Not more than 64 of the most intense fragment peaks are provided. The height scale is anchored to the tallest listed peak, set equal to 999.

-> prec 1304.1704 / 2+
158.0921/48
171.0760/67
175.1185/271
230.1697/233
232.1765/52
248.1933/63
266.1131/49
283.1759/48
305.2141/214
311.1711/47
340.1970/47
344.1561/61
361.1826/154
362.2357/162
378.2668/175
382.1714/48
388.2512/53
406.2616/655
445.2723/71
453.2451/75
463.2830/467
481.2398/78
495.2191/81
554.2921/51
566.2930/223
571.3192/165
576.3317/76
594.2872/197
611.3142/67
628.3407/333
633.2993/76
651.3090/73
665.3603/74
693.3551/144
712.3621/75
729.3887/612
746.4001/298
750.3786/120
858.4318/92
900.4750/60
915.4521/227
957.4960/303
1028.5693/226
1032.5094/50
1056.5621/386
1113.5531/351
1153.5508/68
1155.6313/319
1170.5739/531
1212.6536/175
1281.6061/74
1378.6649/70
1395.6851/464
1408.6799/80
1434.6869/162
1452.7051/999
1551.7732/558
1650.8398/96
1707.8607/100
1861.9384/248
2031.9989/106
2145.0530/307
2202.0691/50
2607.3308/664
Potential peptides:
  [+304.2071]-TGP[+15.9949]P[+15.9949]GPGGVVGPQGPTGETGPIGER (confidence 75%)
Observed mass: 2606.326 Da
Assignments: 158.0921 [y1-NH3] | 171.0760 [int(GP[+15.9949])] | 175.1185 [y1] | 305.2141 [whole tag] | 311.1711 [int(PGGV)] | 344.1561 [y3-NH3] | 361.1826 [y3] | 378.2668 [a1] | 382.1714 [int(P[+15.9949]GPGG)] | 406.2616 [b1] | 445.2723 [b2-H2O] | 463.2830 [b2] | 481.2398 [int(PQGPT)] | 495.2191 [int(P[+15.9949]P[+15.9949]GPGG)] | 554.2921 [y5-NH3] | 571.3192 [y5] | 576.3317 [b3] | 611.3142 [y6-NH3] | 628.3407 [y6] | 712.3621 [y7-NH3] | 729.3887 [y7] | 746.4001 [b5] | 858.4318 [y8] | 900.4750 [b7] | 915.4521 [y9] | 957.4960 [b8] | 1028.5693 [a9] | 1056.5621 [b9] | 1113.5531 [y11] | 1153.5508 [y12-NH3] | 1155.6313 [b10] | 1170.5739 [y12] | 1212.6536 [b11] | 1281.6061 [y13-NH3] | 1378.6649 [y14-NH3] | 1395.6851 [y14] | 1434.6869 [y15-H2O] | 1452.7051 [y15] | 1551.7732 [y16] | 1650.8398 [y17] | 1707.8607 [y18] | 1861.9384 [y20] | 2031.9989 [y22] | 2145.0530 [y23] | 2202.0691 [y24] | 2607.3308 [p]

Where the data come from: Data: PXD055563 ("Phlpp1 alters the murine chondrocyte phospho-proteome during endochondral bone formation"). Species: Mus musculus. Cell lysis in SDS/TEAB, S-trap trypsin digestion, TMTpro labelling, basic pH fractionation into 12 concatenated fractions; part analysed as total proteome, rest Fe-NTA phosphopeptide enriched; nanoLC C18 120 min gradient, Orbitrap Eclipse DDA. Experimental condition: material: chondrocytes; extract: total protein (unenriched); fraction: 05. The protease here was trypsin.